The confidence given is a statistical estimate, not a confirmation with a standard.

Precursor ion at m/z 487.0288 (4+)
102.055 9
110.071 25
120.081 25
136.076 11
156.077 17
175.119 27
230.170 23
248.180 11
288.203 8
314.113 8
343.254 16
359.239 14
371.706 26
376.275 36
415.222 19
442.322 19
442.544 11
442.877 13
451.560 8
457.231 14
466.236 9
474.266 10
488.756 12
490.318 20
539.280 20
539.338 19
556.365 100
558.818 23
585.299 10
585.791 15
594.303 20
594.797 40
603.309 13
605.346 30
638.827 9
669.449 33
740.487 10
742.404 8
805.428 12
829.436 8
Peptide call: (tmt)-LVNLAQTFSHDNK(tmt)
Match confidence: 99%
Mods: a TMT 6/10/11-plex tag on the N-terminus and a TMT 6/10/11-plex tag on K13 | Calculated mass: 1944.0835 Da | Bond coverage: 12 of 12 | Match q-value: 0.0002 | Measured neutral mass: 1944.086 Da | Order not fixed by the main ion series: none
Annotated peaks: 110.07 imm H; 120.08 imm F; 230.17 cleaved tag; 343.25 b1+; 371.71 y4++; 376.28 y1+; 415.22 y5++; 442.32 b2+; 488.76 y6++; 490.32 y2+; 539.28 y7++; 539.34 b3-NH3+; 556.37 b3+; 594.30 y8-H2O++; 594.80 y8-NH3++; 603.31 y8++; 605.35 y3+; 638.83 y9++; 669.45 b4+; 740.49 b5+; 742.40 y4+; 829.44 y5+

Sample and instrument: Taxon: Oceanidesulfovibrio marinus. Recorded for this sample: run type: fraction series; strain: CS1; material: cells. enzyme=trypsin. How were the spectra acquired? On Q Exactive Plus, using HCD.